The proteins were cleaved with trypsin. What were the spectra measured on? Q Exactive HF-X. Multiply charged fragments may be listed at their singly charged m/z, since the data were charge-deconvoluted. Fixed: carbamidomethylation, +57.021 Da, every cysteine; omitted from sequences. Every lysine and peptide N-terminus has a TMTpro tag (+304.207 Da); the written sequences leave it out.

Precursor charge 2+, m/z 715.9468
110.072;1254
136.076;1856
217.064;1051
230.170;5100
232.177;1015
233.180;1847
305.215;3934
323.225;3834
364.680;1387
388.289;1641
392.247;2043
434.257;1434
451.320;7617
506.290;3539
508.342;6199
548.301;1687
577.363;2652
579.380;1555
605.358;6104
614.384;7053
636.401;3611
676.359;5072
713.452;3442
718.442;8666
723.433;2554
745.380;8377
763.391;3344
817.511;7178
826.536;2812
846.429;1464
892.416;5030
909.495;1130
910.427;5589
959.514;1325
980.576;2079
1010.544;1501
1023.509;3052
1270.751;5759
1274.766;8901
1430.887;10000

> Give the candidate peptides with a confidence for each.
- SNVLVYK [very strong, 99%]

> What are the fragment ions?
| m/z | ion |
|---|---|
| 1430.89 | p+ |
| 718.44 | b4+ |
| 451.32 | y1+ |
| 817.51 | b5+ |
| 614.38 | y2+ |
| 605.36 | b3+ |
| 305.22 | cleaved tag |
| 506.29 | b2+ |
| 713.45 | y3+ |
| 826.54 | y4+ |
| 577.36 | a3+ |
| 980.58 | b6+ |
| 392.25 | b1+ |
| 136.08 | Y immonium |

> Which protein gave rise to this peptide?
Heat shock 70 kDa protein 14 (HSPA14, A0A9F2QXL0), residues 187 to 193.

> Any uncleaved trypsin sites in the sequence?
None.

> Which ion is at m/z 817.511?
The ion b5+ accounts for m/z 817.511: the first 5 residues (SNVLV), charge 1+.